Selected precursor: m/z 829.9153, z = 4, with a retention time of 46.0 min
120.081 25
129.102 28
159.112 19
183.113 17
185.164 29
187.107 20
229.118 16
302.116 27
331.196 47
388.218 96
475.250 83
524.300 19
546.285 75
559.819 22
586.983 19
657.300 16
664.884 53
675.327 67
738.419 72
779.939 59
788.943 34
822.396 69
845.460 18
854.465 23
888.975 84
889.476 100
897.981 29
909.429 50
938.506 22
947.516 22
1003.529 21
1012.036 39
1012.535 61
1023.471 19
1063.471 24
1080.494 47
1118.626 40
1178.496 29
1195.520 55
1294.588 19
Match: KLVSQTGPVHAPIFTMSVEVDGNSFEASGPSK
Conf.: very high
Elemental formula: C146H230N38O48S | Monoisotopic mass: 3315.6445 Da | Precursor mass error: -3.7 ppm | Share of listed intensity explained: 93% | Source protein: Interleukin enhancer-binding factor 3 (ILF3, Q12906) | Location: 419-450 | Protein's organism: Homo sapiens
Fragment annotation: imm. F = 120.081, y1-H2O = 129.102, internal VS-CO = 159.112, internal VS = 187.107, internal VE = 229.118, y3 = 331.196, y4 = 388.218, y5 = 475.250, b10^2+ = 524.300, y6 = 546.285, b11^2+ = 559.819, b13^2+ = 664.884, y7 = 675.327, b14^2+ = 738.419, b15-H2O^2+ = 779.939, b15^2+ = 788.943, y8 = 822.396, b16-H2O^2+ = 845.460, b16^2+ = 854.465, b17-H2O^2+ = 888.975, b17-H2O^2+ iso1 = 889.476, b17^2+ = 897.981, y9 = 909.429, b18-H2O^2+ = 938.506, b18^2+ = 947.516, b19-NH3^2+ = 1003.529, b19^2+ = 1012.036, b19^2+ iso1 = 1012.535, y10 = 1023.471, y11-NH3 = 1063.471, y11 = 1080.494, b11 = 1118.626, y12-NH3 = 1178.496, y12 = 1195.520, y13 = 1294.588

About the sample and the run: Organism(s): Homo sapiens. The fragmentation method was HCD.